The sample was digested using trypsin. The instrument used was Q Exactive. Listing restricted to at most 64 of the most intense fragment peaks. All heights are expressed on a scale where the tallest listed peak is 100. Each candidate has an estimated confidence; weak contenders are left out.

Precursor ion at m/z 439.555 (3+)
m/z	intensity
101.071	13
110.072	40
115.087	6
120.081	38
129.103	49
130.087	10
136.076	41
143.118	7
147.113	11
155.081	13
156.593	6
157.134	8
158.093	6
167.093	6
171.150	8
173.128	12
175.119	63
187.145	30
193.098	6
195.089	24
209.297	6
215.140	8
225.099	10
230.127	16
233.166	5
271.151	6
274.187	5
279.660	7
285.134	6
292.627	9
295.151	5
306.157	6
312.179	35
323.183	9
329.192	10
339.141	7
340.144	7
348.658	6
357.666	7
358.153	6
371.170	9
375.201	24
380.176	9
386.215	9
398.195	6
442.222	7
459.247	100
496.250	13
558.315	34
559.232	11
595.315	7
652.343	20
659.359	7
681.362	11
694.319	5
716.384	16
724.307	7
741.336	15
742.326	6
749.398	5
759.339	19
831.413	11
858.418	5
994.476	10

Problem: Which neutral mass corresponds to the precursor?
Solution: Multiplying (m/z − 1.00728) by 3 gives a neutral mass of 1315.643 Da.

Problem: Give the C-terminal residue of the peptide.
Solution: R (arginine).

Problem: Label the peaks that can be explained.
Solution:
| m/z | ion |
|---|---|
| 175.12 | y1 |
| 312.18 | y2 |
| 156.59 | y2(2+) |
| 459.25 | y3 |
| 230.13 | y3(2+) |
| 558.32 | y4 |
| 279.66 | y4(2+) |
| 659.36 | y5 |
| 716.38 | y6 |
| 831.41 | y7 |
| 994.48 | y8 |
| 323.18 | b3 |
| 759.34 | b7 |
| 380.18 | b7(2+) |
| 858.42 | b8 |
| 158.09 | y1-NH3 |
| 295.15 | y2-NH3 |
| 442.22 | y3-NH3 |
| 271.15 | y4-NH3(2+) |
| 306.16 | b3-NH3 |
| 292.63 | b5-NH3(2+) |
| 741.34 | b7-H2O |
| 742.33 | b7-NH3 |
| 371.17 | b7-H2O(2+) |
| 167.09 | internal-GH-CO |
| 195.09 | internal-GH |
| 285.13 | internal-FH |
| 358.15 | internal-GHY |
| 110.07 | imm(H) |
| 120.08 | imm(F) |
| 136.08 | imm(Y) |

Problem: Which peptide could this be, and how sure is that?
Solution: KGHYDGTVFHR
Match confidence: firm, 99%
Alternative assignments: nothing close

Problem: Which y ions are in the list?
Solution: y1, y2, y3, y4, y5, y6, y7 and y8.

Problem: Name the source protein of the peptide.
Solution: Peptidyl-prolyl cis-trans isomerase (C5615_29465, A0A2S8IFN3, Burkholderia cepacia), residues 33 to 43 (other genes whose proteins hold it: 4).

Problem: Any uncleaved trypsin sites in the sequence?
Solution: Yes, 1: after K1.